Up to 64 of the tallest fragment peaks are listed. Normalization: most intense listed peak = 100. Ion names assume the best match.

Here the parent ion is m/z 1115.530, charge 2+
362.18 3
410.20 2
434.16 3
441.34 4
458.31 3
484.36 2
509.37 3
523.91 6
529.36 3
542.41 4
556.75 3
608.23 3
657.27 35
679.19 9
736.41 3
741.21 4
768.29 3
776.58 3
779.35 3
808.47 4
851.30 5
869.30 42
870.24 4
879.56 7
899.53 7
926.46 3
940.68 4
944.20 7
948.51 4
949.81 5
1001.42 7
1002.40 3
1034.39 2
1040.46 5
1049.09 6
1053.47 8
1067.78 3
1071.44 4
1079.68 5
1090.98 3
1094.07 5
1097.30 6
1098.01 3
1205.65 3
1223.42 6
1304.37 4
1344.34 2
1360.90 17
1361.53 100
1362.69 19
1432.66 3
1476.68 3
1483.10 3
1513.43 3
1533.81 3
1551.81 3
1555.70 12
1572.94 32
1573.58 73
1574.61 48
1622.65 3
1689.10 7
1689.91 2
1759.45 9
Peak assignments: 608.23 y5+; 679.19 y6+ +A; 1304.37 y12+; 1361.53 y13+ +G; 1476.68 y14+ +D; 1573.58 y15+ +P; 1759.45 y17+ +AD; 542.41 b5+; 657.27 b6+ +D; 869.30 b8+ +PD; 926.46 b9+ +G; 1223.42 b12+ +PEA; 1551.81 b15+ +QAE; 1622.65 b16+ +A; 1555.70 y15-H2O+; 736.41 b7-H2O+; 851.30 b8-H2O+; 1205.65 b12-H2O+; 1533.81 b15-H2O+; 870.24 b8+ isotope; 1362.69 y13+ isotope; 1574.61 y15+ isotope
Candidate: TKIKADPDGPEAQAEAC[Carbamidomethyl]SGER
Assignment confidence: near certain
Molecular formula: C90H148N28O36S | Bond coverage: 9 of 20 | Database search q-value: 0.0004 | Source protein: H/ACA ribonucleoprotein complex subunit 2 (NHP2, Q9NX24) | Location: 2-22 | Neutral mass: 2229.045 Da

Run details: The analysed material came from Homo sapiens. Conditions of this sample: material: cultured cells; health: colorectal cancer; mixed cell lines: SW480 (non-metastatic) and SW620 (metastatic). Proteins were digested with trypsin. Instrument of acquisition: LTQ Orbitrap Velos. Fragment tolerance: 0.5 m/z.